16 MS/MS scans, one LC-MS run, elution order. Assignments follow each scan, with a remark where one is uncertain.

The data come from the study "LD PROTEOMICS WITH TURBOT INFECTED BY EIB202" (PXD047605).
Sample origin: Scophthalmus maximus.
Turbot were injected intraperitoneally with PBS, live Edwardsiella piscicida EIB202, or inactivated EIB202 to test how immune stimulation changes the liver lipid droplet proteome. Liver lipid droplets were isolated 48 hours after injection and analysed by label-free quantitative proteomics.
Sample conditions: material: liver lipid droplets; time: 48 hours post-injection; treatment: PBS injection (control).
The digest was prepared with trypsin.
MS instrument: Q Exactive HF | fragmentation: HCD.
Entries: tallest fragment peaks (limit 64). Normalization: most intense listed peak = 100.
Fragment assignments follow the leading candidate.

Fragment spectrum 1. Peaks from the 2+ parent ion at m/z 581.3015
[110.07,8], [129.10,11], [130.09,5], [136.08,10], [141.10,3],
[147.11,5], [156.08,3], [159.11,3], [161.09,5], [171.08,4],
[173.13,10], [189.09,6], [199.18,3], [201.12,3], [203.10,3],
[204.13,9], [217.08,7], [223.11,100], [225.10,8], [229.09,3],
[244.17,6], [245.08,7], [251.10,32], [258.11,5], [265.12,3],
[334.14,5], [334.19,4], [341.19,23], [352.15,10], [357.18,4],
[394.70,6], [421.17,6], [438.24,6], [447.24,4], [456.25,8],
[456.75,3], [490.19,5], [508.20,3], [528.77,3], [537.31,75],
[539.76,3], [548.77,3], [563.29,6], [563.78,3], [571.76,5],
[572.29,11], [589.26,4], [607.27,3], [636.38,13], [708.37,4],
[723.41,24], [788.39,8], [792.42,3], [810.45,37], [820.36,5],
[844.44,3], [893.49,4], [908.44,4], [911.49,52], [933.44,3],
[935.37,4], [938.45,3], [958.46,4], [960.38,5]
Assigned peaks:
| m/z | ion |
|---|---|
| 147.11 | y1+ +K |
| 341.19 | y2+ +H[+57.0215] |
| 537.31 | y4+ +PV |
| 636.38 | y5+ +V |
| 723.41 | y6+ +S |
| 810.45 | y7+ +S |
| 911.49 | y8+ +T |
| 456.25 | y8++ |
| 251.10 | b2+ +SY |
| 352.15 | b3+ +T |
| 129.10 | y1-H2O+ |
| 130.09 | y1-NH3+ |
| 893.49 | y8-H2O+ |
| 447.24 | y8-H2O++ |
| 528.77 | y9-H2O++ |
| 334.14 | b3-H2O+ |
| 421.17 | b4-H2O+ |
| 508.20 | b5-H2O+ |
| 607.27 | b6-H2O+ |
| 223.11 | a2+ |
| 572.29 | precursor-H2O++ |
| 161.09 | int. TS-CO |
| 171.08 | int. TS-H2O |
| 189.09 | int. TS |
| 265.12 | int. YT |
| 110.07 | imm(H) |
| 136.08 | imm(Y) |
Plausible peptides:
  SYTSSVPVH[+57.0215]K [0.75]

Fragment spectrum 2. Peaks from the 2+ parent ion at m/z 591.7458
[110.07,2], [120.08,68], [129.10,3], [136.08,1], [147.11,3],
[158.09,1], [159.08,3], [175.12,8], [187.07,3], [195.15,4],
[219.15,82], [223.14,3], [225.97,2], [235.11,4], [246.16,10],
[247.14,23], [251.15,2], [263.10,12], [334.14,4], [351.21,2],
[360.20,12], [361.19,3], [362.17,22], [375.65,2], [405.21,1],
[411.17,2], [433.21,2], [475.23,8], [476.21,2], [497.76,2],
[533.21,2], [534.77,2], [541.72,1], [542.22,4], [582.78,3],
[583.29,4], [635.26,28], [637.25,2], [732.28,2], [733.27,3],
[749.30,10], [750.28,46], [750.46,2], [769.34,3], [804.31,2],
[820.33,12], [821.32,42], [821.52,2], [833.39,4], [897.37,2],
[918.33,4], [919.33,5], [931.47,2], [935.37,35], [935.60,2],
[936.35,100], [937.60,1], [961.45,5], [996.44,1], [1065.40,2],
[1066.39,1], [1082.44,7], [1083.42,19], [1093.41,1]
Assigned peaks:
| m/z | ion |
|---|---|
| 175.12 | y1+ +R |
| 246.16 | y2+ +A |
| 360.20 | y3+ +N |
| 475.23 | y4+ +D |
| 635.26 | y5+ +C[+57.0215] |
| 750.28 | y6+ +N[+0.9840] |
| 375.65 | y6++ |
| 821.32 | y7+ +A |
| 411.17 | y7++ |
| 936.35 | y8+ +D |
| 1083.42 | y9+ +F |
| 542.22 | y9++ |
| 247.14 | b2+ +VF |
| 362.17 | b3+ +D |
| 433.21 | b4+ +A |
| 158.09 | y1-NH3+ |
| 732.28 | y6-H2O+ |
| 733.27 | y6-NH3+ |
| 918.33 | y8-H2O+ |
| 1065.40 | y9-H2O+ |
| 1066.39 | y9-NH3+ |
| 533.21 | y9-H2O++ |
| 919.33 | b8-H2O+ |
| 219.15 | a2+ |
| 405.21 | a4+ |
| 159.08 | int. DA-CO |
| 187.07 | int. DA |
| 235.11 | int. FD-CO |
| 263.10 | int. FD |
| 334.14 | int. FDA |
| 120.08 | imm(F) |
Plausible peptides:
  VFDAN[+0.9840]C[+57.0215]DNAR [0.99]
Precursor error: -0.1 ppm

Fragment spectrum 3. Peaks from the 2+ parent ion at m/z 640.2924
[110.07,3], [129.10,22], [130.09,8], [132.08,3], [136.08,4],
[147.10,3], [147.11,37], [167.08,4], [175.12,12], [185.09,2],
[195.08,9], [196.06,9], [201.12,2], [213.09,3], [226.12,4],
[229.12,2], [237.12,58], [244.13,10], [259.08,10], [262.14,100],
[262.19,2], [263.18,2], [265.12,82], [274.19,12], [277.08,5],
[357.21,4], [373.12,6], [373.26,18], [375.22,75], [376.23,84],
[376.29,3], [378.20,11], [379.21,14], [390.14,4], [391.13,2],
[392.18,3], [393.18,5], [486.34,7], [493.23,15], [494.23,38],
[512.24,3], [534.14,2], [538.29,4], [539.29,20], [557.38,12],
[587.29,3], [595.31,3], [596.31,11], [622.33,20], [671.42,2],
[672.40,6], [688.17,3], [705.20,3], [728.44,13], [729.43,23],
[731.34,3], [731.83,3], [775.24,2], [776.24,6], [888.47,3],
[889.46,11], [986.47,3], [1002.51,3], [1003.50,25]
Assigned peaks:
| m/z | ion |
|---|---|
| 175.12 | y1+ +R |
| 274.19 | y2+ +V |
| 373.26 | y3+ +V |
| 486.34 | y4+ +I |
| 557.38 | y5+ +A |
| 672.40 | y6+ +N[+0.9840] |
| 729.43 | y7+ +G |
| 889.46 | y8+ +C[+57.0215] |
| 1003.50 | y9+ +N |
| 277.08 | b2+ +EM[+15.9949] |
| 391.13 | b3+ +N |
| 986.47 | y9-NH3+ |
| 213.09 | b2-CH4SO+ |
| 259.08 | b2-H2O+ |
| 373.12 | b3-H2O+ |
| 534.14 | b4-NH3+ |
| 705.20 | b6-H2O+ |
| 776.24 | b7-H2O+ |
Plausible peptides:
  EM[+15.9949]NC[+57.0215]GN[+0.9840]AIVVR [0.98]
Precursor error: +0.5 ppm

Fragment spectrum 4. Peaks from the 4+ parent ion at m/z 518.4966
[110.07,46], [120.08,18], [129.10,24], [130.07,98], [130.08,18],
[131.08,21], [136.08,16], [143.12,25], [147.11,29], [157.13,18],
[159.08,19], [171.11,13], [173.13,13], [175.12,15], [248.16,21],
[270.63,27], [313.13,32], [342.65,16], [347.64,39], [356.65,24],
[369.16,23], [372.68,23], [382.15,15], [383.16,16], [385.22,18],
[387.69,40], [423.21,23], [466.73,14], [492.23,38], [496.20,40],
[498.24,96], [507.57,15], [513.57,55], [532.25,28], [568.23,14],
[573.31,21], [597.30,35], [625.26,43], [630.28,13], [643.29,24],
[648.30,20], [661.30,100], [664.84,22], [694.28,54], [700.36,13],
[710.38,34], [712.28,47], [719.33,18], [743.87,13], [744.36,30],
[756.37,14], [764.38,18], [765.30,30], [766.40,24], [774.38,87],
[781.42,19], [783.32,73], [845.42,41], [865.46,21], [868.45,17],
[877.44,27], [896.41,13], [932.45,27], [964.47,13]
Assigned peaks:
| m/z | ion |
|---|---|
| 175.12 | y1+ +R |
| 664.84 | y10++ |
| 700.36 | y11++ +A |
| 743.87 | y12++ +S |
| 385.22 | y6-NH3++ |
| 110.07 | imm(H) |
Plausible peptides:
  HGM[+15.9949]WGSALEM[+31.9898]HTKPWVR [0.15]
  HGM[+15.9949]WGSALEMHTKPW[+31.9898]VR [0.10]
Same sequence; the site is what is uncertain.

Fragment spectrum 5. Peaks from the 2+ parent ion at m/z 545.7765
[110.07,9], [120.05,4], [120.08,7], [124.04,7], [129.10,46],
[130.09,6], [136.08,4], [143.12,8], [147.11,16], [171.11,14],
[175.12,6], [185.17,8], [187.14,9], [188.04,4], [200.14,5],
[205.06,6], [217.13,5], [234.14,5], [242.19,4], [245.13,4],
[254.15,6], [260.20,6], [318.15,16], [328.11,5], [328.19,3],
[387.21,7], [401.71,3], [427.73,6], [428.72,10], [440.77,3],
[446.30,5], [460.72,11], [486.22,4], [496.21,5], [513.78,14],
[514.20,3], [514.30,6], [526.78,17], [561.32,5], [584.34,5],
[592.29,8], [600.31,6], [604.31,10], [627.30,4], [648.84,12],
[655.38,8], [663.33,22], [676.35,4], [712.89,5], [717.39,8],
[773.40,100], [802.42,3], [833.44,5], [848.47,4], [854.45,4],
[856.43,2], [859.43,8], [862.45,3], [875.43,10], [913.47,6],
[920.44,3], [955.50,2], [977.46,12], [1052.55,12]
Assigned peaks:
| m/z | ion |
|---|---|
| 147.11 | y1+ +K |
| 260.20 | y2+ +L |
| 446.30 | y4+ +SV |
| 561.32 | y5+ +D |
| 676.35 | y6+ +D |
| 773.40 | y7+ +P |
| 387.21 | y7++ |
| 920.44 | y8+ +M[+15.9949] |
| 460.72 | y8++ |
| 977.46 | y9+ +G |
| 171.11 | b2+ +LG |
| 318.15 | b3+ +M[+15.9949] |
| 129.10 | y1-H2O+ |
| 130.09 | y1-NH3+ |
| 242.19 | y2-H2O+ |
| 428.72 | y8-CH4SO++ |
| 254.15 | b3-CH4SO+ |
| 143.12 | a2+ |
| 513.78 | precursor-CH4SO++ |
| 328.11 | int. PDD |
| 627.30 | int. PDDSVL |
Plausible peptides:
  LGM[+15.9949]PDDSVLK [0.99]
Precursor error: +0.8 ppm

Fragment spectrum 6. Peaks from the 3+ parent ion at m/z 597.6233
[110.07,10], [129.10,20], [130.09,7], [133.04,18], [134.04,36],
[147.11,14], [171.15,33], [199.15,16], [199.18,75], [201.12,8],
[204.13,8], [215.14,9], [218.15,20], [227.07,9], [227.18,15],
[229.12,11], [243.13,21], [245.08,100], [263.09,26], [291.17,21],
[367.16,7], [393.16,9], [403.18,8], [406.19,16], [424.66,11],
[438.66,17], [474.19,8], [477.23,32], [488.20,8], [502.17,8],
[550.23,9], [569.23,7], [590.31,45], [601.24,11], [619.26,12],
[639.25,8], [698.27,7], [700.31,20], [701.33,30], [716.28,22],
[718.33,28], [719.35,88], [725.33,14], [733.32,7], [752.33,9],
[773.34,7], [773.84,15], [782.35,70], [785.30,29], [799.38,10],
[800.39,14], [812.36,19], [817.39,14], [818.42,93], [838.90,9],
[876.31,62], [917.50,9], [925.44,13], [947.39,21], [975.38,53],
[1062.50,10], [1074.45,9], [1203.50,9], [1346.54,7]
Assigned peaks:
| m/z | ion |
|---|---|
| 147.11 | y1+ +K |
| 218.15 | y2+ +A |
| 550.23 | y5+ +C[+57.0215]GD |
| 812.36 | y7+ +YV |
| 925.44 | y8+ +I |
| 1062.50 | y9+ +H |
| 725.33 | y13++ |
| 782.35 | y14++ +N |
| 838.90 | y15++ +I |
| 227.18 | b2+ +LI |
| 129.10 | y1-H2O+ |
| 130.09 | y1-NH3+ |
| 201.12 | y2-NH3+ |
| 773.34 | y14-H2O++ |
| 773.84 | y14-NH3++ |
| 199.18 | a2+ |
| 110.07 | imm(H) |
| 133.04 | imm(C(cam)) |
Plausible peptides:
  LINSDNAHIYVC[+57.0215]GDAK selected as M+1 [0.99]

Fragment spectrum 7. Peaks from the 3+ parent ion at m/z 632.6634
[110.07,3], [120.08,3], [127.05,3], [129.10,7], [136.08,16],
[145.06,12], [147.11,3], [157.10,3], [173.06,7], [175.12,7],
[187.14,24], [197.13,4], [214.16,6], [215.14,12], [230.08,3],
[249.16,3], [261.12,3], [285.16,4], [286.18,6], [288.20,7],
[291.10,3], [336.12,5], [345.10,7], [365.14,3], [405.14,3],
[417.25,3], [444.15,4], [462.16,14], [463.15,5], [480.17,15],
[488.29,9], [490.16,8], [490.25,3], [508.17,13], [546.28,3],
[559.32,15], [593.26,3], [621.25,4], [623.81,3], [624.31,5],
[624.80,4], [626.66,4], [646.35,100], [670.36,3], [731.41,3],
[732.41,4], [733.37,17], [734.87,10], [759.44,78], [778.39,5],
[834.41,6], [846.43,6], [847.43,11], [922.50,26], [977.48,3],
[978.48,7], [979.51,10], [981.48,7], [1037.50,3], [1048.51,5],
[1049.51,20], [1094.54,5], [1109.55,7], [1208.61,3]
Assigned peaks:
| m/z | ion |
|---|---|
| 147.11 | y1+ +K |
| 1109.55 | y8+ |
| 1208.61 | y9+ +V |
| 734.87 | y11++ +PY |
| 778.39 | y12++ +S |
| 129.10 | y1-H2O+ |
| 670.36 | b6-H2O+ |
| 214.16 | a2+ |
| 626.66 | precursor-H2O+++ |
| 136.08 | imm(Y) |
Plausible peptides:
  QIVSPYVDEYK[+57.0215]EQLK [0.10]
  QIVSPYVDEYKE[+57.0215]QLK [0.10]
  QIVSPYVDE[+57.0215]YKEQLK [0.10]
  QIVSPYVD[+57.0215]EYKEQLK [0.05]
Same sequence; the site is what is uncertain.

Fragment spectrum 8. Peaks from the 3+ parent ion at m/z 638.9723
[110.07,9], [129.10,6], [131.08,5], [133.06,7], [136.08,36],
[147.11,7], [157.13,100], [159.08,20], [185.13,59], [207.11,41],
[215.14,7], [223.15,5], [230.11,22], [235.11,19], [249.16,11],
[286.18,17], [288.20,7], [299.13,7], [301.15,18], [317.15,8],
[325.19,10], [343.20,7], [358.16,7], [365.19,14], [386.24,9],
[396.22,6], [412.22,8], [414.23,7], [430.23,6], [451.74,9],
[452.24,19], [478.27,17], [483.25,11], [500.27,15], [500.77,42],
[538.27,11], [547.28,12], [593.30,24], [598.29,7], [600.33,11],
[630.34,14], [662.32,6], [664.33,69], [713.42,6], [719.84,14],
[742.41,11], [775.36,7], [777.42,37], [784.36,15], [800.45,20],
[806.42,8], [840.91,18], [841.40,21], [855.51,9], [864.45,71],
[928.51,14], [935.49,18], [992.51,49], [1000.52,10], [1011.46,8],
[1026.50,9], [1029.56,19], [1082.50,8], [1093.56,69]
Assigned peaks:
| m/z | ion |
|---|---|
| 147.11 | y1+ +K |
| 598.29 | y5+ |
| 1011.46 | y8+ +EFH |
| 1082.50 | y9+ +A |
| 662.32 | y11++ +LQ |
| 719.84 | y12++ +D |
| 784.36 | y13++ +E |
| 840.91 | y14++ +L |
| 235.11 | b2+ +AY |
| 129.10 | y1-H2O+ |
| 775.36 | y13-H2O++ |
| 207.11 | a2+ |
| 110.07 | imm(H) |
| 136.08 | imm(Y) |
| 841.40 | y14++ M+1 |
Plausible peptides:
  AYLEDLQAEFHEQHGK [0.95]
Precursor error: +2.2 ppm

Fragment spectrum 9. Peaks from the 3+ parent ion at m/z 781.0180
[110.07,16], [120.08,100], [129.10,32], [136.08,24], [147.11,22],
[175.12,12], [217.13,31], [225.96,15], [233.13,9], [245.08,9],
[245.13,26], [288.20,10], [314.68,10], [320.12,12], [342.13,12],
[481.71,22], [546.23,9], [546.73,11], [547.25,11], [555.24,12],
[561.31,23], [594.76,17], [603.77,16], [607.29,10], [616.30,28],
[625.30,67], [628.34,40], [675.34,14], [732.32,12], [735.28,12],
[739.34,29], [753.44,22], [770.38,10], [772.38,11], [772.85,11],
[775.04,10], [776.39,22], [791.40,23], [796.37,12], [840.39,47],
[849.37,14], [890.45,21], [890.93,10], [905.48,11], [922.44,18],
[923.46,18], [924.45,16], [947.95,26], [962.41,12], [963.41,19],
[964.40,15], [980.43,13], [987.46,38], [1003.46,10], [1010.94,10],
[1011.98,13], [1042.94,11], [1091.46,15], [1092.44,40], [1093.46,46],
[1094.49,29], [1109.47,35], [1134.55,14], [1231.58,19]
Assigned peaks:
| m/z | ion |
|---|---|
| 147.11 | y1+ +K |
| 625.30 | y5+ |
| 739.34 | y6+ +N |
| 840.39 | y7+ +T |
| 987.46 | y8+ +F |
| 1134.55 | y9+ +F |
| 1231.58 | y10+ +P |
| 616.30 | y10++ |
| 980.43 | b8+ |
| 1109.47 | b9+ +E |
| 555.24 | b9++ |
| 603.77 | b10++ +P |
| 129.10 | y1-H2O+ |
| 561.31 | y5-CH4SO+ |
| 776.39 | y7-CH4SO+ |
| 923.46 | y8-CH4SO+ |
| 607.29 | y10-H2O++ |
| 735.28 | b6-NH3+ |
| 962.41 | b8-H2O+ |
| 963.41 | b8-NH3+ |
| 481.71 | b8-H2O++ |
| 1091.46 | b9-H2O+ |
| 1092.44 | b9-NH3+ |
| 546.23 | b9-H2O++ |
| 594.76 | b10-H2O++ |
| 849.37 | b14-H2O++ |
| 217.13 | int. PF-CO |
| 245.08 | int. DE |
| 245.13 | int. PF |
| 342.13 | int. DEP |
| 110.07 | imm(H) |
| 120.08 | imm(F) |
| 136.08 | imm(Y) |
| 546.73 | b9-H2O++ M+1 |
Plausible peptides:
  QWGHNELDEPFFTNPAM[+15.9949]YK selected as M+1 [0.90]

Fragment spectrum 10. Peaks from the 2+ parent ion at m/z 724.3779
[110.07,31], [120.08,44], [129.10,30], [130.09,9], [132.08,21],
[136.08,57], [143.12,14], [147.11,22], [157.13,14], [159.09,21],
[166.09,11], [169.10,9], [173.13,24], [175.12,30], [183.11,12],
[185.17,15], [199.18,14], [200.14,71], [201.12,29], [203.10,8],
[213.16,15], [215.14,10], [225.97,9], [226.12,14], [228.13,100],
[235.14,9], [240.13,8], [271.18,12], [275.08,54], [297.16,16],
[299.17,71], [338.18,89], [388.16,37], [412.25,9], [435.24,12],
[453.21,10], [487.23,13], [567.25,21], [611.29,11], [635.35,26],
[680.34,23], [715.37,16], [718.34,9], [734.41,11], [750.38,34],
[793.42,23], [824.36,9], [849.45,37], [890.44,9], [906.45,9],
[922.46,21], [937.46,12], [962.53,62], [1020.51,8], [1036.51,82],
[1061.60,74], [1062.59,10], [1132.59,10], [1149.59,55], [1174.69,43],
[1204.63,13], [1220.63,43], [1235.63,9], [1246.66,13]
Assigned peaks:
| m/z | ion |
|---|---|
| 175.12 | y1+ +R |
| 338.18 | y2+ +Y |
| 453.21 | y3+ +N[+0.9840] |
| 567.25 | y4+ +N |
| 680.34 | y5+ +I |
| 793.42 | y6+ +L |
| 922.46 | y7+ +E |
| 1036.51 | y8+ +N |
| 1149.59 | y9+ +I |
| 1220.63 | y10+ +A |
| 228.13 | b2+ +NL |
| 299.17 | b3+ +A |
| 412.25 | b4+ +I |
| 200.14 | a2+ |
| 271.18 | a3+ |
| 715.37 | precursor-H2O++ |
| 136.08 | imm(Y) |
Plausible peptides:
  NLAINELINN[+0.9840]YR [0.98]
Precursor error: -3.8 ppm

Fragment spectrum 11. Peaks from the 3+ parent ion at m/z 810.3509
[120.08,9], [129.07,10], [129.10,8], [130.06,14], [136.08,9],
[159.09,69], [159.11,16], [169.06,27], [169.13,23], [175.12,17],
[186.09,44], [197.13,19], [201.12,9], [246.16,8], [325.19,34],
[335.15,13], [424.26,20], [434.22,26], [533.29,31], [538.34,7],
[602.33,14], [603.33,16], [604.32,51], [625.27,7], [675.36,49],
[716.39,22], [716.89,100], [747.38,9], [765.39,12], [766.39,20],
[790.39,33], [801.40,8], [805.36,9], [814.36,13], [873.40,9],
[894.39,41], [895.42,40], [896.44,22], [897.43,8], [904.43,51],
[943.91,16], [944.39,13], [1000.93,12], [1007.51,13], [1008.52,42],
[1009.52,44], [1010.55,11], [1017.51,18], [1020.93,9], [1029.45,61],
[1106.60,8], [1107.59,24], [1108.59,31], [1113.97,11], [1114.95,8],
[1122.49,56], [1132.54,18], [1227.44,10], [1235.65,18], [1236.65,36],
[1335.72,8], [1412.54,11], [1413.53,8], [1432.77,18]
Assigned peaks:
| m/z | ion |
|---|---|
| 175.12 | y1+ +R |
| 335.15 | y2+ +C[+57.0215] |
| 434.22 | y3+ +V |
| 533.29 | y4+ +V |
| 604.32 | y5+ +A |
| 675.36 | y6+ +A |
| 790.39 | y7+ +D |
| 904.43 | y8+ +N |
| 1017.51 | y9+ +L |
| 1132.54 | y10+ +D |
| 814.36 | y14++ |
| 943.91 | y16++ +VC[+57.0215] |
| 1000.93 | y17++ +N |
| 1029.45 | y18++ +G |
| 1122.49 | y19++ +W |
| 186.09 | b2+ +GQ |
| 805.36 | y14-H2O++ |
| 1020.93 | y18-NH3++ |
| 1113.97 | y19-NH3++ |
| 169.06 | b2-NH3+ |
| 625.27 | b6-NH3+ |
| 159.09 | imm(W) |
Plausible peptides:
  GQWGNVC[+57.0215]GETWDLNDAAVVC[+57.0215]R plus a sodium ion in place of a proton (+21.982 Da), site not determined [0.90]

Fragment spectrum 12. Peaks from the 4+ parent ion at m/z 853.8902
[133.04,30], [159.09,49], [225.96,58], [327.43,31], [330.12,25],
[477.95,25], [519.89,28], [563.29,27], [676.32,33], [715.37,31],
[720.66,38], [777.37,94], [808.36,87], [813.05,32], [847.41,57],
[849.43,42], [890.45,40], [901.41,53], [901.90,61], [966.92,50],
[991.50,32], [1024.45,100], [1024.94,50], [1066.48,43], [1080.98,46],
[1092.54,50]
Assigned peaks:
| m/z | ion |
|---|---|
| 676.32 | y6+ |
| 777.37 | y7+ +T |
| 890.45 | y8+ +L |
| 991.50 | y9+ +T |
| 1092.54 | y10+ +T |
| 808.36 | b13++ |
| 901.41 | b14++ +W |
| 966.92 | b15++ +M |
| 720.66 | b17+++ +NL |
| 133.04 | imm(C(cam)) |
| 159.09 | imm(W) |
Plausible peptides:
  HHIEDM[+15.9949]LHWSQNAWMNLC[+57.0215]TTLTESDVAR selected as M+1 [0.80]

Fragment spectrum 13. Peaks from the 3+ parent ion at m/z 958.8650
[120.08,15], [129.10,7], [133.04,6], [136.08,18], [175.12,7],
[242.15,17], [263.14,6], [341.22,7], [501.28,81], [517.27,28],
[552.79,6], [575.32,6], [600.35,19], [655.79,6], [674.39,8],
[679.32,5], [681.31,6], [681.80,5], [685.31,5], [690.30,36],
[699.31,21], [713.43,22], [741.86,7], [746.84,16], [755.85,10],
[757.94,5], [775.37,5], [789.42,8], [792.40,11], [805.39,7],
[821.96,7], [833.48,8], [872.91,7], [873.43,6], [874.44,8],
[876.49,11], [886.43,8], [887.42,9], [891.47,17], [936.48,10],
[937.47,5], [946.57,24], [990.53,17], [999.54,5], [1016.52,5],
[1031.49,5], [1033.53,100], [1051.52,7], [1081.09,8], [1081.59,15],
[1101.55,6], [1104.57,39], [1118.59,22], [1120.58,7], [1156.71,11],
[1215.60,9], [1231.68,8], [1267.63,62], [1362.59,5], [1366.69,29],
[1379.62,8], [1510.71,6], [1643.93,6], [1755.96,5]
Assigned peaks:
| m/z | ion |
|---|---|
| 175.12 | y1+ +R |
| 501.28 | y4+ +PTQ |
| 600.35 | y5+ +V |
| 713.43 | y6+ +I |
| 876.49 | y7+ +Y |
| 990.53 | y8+ +N |
| 1118.59 | y9+ +Q |
| 1231.68 | y10+ +I |
| 242.15 | b2+ +LQ |
| 341.22 | b3+ +V |
| 833.48 | b7+ |
| 946.57 | b8+ +I |
| 1156.71 | b10+ +PI |
| 757.94 | b13++ +TQE |
| 821.96 | b14++ +Q |
| 999.54 | b17++ +IQN |
| 1081.09 | b18++ +Y |
| 1101.55 | y9-NH3+ |
| 136.08 | imm(Y) |
| 1081.59 | b18++ M+1 |
Plausible peptides:
  LQVILEHIPITQEQIQNYIVPTQR selected as M+1 [0.90]
  LQVILEHIPITQEQ[+0.9840]IQNYIVPTQR [0.05]
The extra dalton could be deamidation or an isotope peak.

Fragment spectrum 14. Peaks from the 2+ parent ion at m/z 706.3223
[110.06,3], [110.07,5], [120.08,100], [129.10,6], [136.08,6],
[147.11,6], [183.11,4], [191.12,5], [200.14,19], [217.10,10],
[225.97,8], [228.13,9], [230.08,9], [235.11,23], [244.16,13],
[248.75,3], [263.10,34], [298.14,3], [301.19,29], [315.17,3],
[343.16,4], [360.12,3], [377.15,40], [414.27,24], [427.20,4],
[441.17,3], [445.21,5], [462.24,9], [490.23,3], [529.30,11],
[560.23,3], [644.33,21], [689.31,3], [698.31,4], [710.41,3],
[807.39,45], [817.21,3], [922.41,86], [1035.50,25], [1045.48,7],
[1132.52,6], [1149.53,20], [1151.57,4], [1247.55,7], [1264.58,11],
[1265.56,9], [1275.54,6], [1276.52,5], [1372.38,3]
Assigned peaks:
| m/z | ion |
|---|---|
| 147.11 | y1+ +K |
| 244.16 | y2+ +P |
| 301.19 | y3+ +G |
| 414.27 | y4+ +I |
| 529.30 | y5+ +D |
| 644.33 | y6+ +D |
| 807.39 | y7+ +Y |
| 922.41 | y8+ +D |
| 1035.50 | y9+ +L |
| 1149.53 | y10+ +N |
| 1264.58 | y11+ +D |
| 263.10 | b2+ +FD |
| 377.15 | b3+ +N |
| 490.23 | b4+ +L |
| 129.10 | y1-H2O+ |
| 1132.52 | y10-NH3+ |
| 1247.55 | y11-NH3+ |
| 360.12 | b3-NH3+ |
| 235.11 | a2+ |
| 462.24 | a4+ |
| 200.14 | int. NL-CO |
| 228.13 | int. NL |
| 230.08 | int. DN |
| 343.16 | int. DNL |
| 120.08 | imm(F) |
| 136.08 | imm(Y) |
Plausible peptides:
  FDNLDYDDIGPK [0.99]
Precursor error: -0.2 ppm | From protein: Rhomboid 5 homolog 1b (Drosophila) (LOC118287910, A0A8D3CDU4) | Protein's organism: Scophthalmus maximus

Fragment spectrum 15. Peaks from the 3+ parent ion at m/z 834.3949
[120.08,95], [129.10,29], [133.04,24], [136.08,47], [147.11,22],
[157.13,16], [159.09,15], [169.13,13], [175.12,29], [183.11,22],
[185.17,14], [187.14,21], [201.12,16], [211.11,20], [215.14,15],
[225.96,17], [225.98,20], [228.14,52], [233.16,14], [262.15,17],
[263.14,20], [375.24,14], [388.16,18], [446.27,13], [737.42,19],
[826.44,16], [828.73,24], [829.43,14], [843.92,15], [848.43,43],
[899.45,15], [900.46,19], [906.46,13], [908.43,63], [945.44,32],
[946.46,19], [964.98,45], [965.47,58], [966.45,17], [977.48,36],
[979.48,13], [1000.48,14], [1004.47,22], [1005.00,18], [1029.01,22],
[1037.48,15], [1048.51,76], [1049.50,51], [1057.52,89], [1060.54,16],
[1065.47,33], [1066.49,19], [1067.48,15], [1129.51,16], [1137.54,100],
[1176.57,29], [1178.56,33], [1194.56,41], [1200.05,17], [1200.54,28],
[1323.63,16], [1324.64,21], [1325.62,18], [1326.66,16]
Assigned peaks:
| m/z | ion |
|---|---|
| 175.12 | y1+ +R |
| 262.15 | y2+ +S |
| 375.24 | y3+ +L |
| 446.27 | y4+ +A |
| 848.43 | y7+ +C[+57.0215]EL |
| 977.48 | y8+ +E |
| 1048.51 | y9+ +A |
| 1176.57 | y10+ +Q |
| 1323.63 | y11+ +F |
| 843.92 | y14++ +E[+21.9819]VI |
| 908.43 | y15++ +E |
| 964.98 | y16++ +I |
| 1029.01 | y17++ +Q |
| 1057.52 | y18++ +G |
| 1137.54 | y19++ +C[+57.0215] |
| 1194.56 | y20++ +N |
| 228.14 | b2+ +IN |
| 388.16 | b3+ +C[+57.0215] |
| 1065.47 | b9+ |
| 1178.56 | b10+ +I |
| 1325.62 | b11+ +F |
| 211.11 | b2-NH3+ |
| 828.73 | precursor-NH3+++ |
| 183.11 | int. LS-H2O |
| 201.12 | int. LS |
| 120.08 | imm(F) |
| 133.04 | imm(C(cam)) |
| 1324.64 | y11+ M+1 |
Plausible peptides:
  INC[+57.0215]GQIEEVIFQAEC[+57.0215]ELALSR plus a sodium ion in place of a proton (+21.982 Da), site not determined [0.90]

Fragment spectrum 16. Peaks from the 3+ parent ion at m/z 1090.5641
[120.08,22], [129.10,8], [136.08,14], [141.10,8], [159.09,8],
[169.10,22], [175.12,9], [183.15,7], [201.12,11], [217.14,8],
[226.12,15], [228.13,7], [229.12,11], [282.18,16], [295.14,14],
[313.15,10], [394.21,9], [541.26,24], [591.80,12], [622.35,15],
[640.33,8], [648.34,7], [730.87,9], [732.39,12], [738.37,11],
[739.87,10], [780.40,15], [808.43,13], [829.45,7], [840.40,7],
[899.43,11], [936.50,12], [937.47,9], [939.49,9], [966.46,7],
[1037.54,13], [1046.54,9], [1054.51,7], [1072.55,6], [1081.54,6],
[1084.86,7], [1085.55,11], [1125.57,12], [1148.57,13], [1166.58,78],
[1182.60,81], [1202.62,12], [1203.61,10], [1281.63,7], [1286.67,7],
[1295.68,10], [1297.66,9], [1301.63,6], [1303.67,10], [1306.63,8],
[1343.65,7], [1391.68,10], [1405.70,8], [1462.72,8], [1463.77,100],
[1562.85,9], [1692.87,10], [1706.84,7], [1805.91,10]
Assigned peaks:
| m/z | ion |
|---|---|
| 175.12 | y1+ +R |
| 738.37 | y5+ |
| 1085.55 | y8+ +FVT |
| 1182.60 | y9+ +P |
| 591.80 | y9++ |
| 1295.68 | y10+ +L |
| 648.34 | y10++ |
| 1463.77 | y12+ +PA |
| 732.39 | y12++ |
| 1562.85 | y13+ +V |
| 939.49 | y16++ +SVE |
| 622.35 | b6+ |
| 808.43 | b7+ +W |
| 936.50 | b8+ +Q |
| 1037.54 | b9+ +T |
| 1166.58 | b10+ +E |
| 1391.68 | b12+ +PQ |
| 1706.84 | b15+ +SVE |
| 1805.91 | b16+ +V |
| 1148.57 | b10-H2O+ |
| 183.15 | a2+ |
| 141.10 | int. PA-CO |
| 169.10 | int. PA |
| 201.12 | int. VT |
| 226.12 | int. PQ |
| 228.13 | int. QV |
| 229.12 | int. VE |
| 282.18 | int. PAL |
| 295.14 | int. PSQ-H2O |
| 313.15 | int. PSQ |
| 541.26 | int. PQSVE |
| 640.33 | int. PQSVEV |
| 120.08 | imm(F) |
| 159.09 | imm(W) |
Plausible peptides:
  IPPSQVWQTEPQSVEVPALPFVTTFWER selected as M+1 [0.90]
From protein: Amine oxidase (mao, A0A8D3DMT7) | Protein's organism: Scophthalmus maximus